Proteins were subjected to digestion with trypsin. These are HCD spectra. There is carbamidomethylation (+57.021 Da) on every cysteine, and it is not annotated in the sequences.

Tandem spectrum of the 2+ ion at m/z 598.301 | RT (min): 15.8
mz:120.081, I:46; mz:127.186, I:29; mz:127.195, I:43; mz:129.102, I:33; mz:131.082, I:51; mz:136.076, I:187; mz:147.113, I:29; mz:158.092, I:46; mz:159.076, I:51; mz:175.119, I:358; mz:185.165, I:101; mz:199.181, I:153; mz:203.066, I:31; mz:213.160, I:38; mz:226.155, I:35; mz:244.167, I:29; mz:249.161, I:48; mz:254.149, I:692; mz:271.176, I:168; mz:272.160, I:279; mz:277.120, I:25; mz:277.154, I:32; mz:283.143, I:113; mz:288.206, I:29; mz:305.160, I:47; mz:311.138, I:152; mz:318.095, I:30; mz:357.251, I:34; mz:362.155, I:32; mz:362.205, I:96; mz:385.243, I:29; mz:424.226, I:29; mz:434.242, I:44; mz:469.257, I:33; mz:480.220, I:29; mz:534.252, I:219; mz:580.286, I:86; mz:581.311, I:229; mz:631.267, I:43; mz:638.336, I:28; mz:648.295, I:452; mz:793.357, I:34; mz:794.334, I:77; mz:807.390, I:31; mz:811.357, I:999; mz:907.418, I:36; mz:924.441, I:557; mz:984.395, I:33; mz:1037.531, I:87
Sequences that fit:
#1 GTILYNGDNTK - 0.99
Mods: none | Elemental formula: C51H82N14O19 | Calculated monoisotopic mass: 1194.5881 Da | Share of listed intensity explained: 66% | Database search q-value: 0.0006 | Measured neutral mass: 1194.587 Da | Residues whose order the peaks leave open: G1-T2, G7-D8, N9-T10
What each peak is: 129.10 [y1-H2O], 131.08 [a2], 136.08 [imm. Y], 147.11 [y1], 159.08 [b2], 244.17 [a3], 249.16 [internal LY-CO], 254.15 [b3-H2O], 272.16 [b3], 277.15 [internal LY], 357.25 [a4], 362.21 [y3], 385.24 [b4], 534.25 [y5], 631.27 [y6-NH3], 648.30 [y6], 794.33 [y7-NH3], 811.36 [y7], 907.42 [y8-NH3], 924.44 [y8], 1037.53 [y9]